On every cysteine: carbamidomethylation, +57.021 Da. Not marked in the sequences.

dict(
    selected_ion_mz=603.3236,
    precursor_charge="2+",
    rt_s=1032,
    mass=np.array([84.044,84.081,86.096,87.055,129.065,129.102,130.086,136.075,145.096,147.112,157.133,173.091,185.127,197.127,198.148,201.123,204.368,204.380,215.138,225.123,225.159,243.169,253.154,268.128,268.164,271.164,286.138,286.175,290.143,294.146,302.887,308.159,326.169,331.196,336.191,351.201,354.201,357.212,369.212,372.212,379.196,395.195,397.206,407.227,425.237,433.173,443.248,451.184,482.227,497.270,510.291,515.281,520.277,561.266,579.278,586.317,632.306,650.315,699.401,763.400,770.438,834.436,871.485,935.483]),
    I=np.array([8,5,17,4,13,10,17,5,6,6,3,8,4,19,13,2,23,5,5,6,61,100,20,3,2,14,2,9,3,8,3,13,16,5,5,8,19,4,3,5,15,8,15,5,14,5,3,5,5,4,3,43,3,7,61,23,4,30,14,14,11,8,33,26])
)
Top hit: EIVTLAPSTM(+15.99)K, 98%
Precursor mass error: -3.9 ppm; Backbone bonds with an ion: 7 of 10; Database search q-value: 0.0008; Protein: Beta-actin-like protein 2 (Actbl2, Q8BFZ3); Taxon: Mus musculus; Order taken from the database: E1-T4
What each peak is:
147.112,y1
294.146,y2
395.195,y3
482.227,y4
579.278,y5
290.143,y5²⁺
650.315,y6
763.400,y7
443.248,b4
129.102,y1-H2O
130.086,y1-NH3
331.196,y3-CH4SO
515.281,y5-CH4SO
561.266,y5-H2O
586.317,y6-CH4SO
632.306,y6-H2O
699.401,y7-CH4SO
225.123,b2-H2O
425.237,b4-H2O
215.138,a2
268.128,int. PST-H2O
268.164,int. TLA-H2O
286.138,int. PST
286.175,int. TLA
369.212,int. LAPS
433.173,int. PSTM(+15.99)
84.044,imm. E-H2O
84.081,imm. K-NH3
86.096,imm. L/I

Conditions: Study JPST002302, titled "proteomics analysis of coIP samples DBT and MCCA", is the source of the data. The sample was obtained from Mus musculus. Recorded for this sample: genotype: wild type; treatment: anti-DBT antibody pull-down. The enzyme used for digestion was trypsin. Which instrument and fragmentation? Q Exactive and HCD.